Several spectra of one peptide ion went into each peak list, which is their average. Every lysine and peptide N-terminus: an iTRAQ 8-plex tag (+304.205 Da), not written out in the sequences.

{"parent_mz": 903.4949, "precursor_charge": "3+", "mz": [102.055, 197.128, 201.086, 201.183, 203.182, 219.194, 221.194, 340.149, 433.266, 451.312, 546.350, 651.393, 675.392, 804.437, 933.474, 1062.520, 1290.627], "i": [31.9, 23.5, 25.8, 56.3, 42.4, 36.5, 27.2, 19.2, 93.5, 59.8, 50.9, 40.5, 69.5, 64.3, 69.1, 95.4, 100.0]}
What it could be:
#1 QLEEEEIDIIVAEIEAEK | confident, 99%
Mods: only the fixed ones
Calculated monoisotopic mass: 2707.4629 Da
Cleavages seen: 9 of 17
Taxon: Arabidopsis thaliana
Order not fixed by the main ion series: I7-D8, I9-E15, A16-E17
Fragment matches: 102.055 -> immonium E | 201.086 -> int. AE | 433.266 -> b1 | 451.312 -> y1 | 546.350 -> b2 | 651.393 -> y3 | 675.392 -> b3 | 804.437 -> b4 | 933.474 -> b5 | 1062.520 -> b6 | 1290.627 -> b8

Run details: Taxonomy: Arabidopsis thaliana. Fragmentation was carried out by HCD.